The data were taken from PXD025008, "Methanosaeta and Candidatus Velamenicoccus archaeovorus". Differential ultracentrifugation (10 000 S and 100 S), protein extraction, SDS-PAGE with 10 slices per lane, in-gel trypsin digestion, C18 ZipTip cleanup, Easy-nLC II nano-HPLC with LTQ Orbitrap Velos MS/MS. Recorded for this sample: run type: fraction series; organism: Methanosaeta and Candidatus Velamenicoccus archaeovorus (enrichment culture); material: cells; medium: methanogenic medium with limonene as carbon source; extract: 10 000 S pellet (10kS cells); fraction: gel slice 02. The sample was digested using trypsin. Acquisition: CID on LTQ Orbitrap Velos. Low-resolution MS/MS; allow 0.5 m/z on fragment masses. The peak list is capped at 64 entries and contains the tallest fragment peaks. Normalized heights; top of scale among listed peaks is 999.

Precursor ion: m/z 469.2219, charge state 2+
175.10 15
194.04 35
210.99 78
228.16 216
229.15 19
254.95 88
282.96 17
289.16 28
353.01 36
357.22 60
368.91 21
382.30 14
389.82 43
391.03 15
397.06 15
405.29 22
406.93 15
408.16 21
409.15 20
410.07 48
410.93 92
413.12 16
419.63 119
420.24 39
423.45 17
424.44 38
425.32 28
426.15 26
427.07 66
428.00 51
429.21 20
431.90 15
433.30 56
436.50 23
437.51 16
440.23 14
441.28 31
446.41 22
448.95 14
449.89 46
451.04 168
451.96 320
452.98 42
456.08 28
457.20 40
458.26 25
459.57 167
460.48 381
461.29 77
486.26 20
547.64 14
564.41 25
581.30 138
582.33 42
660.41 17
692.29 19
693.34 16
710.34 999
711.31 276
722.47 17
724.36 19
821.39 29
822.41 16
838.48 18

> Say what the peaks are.
289.16 = y_2 +NR, 581.30 = y_4 +EY, 710.34 = y_5 +E, 419.63 = y_6^2+ +Q, 228.16 = b_2 +VQ, 357.22 = b_3 +E, 486.26 = b_4 +E, 821.39 = y_6-NH3, 410.93 = y_6-H2O^2+, 460.48 = precursor-H2O^2+, 582.33 = y_4 13C, 711.31 = y_5 13C, 822.41 = y_6-NH3 13C

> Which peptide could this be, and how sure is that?
1. VQEEYNR [99%]

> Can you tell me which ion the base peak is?
Ion y_5 is the peak at m/z 710.34: the last 5 residues (EEYNR), charge 1+.

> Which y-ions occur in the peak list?
y2, y4, y5 and y6.

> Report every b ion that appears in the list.
b2, b3 and b4.

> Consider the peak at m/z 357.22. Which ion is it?
Identity of m/z 357.22: b_3 - the first 3 residues (VQE), charge 1+.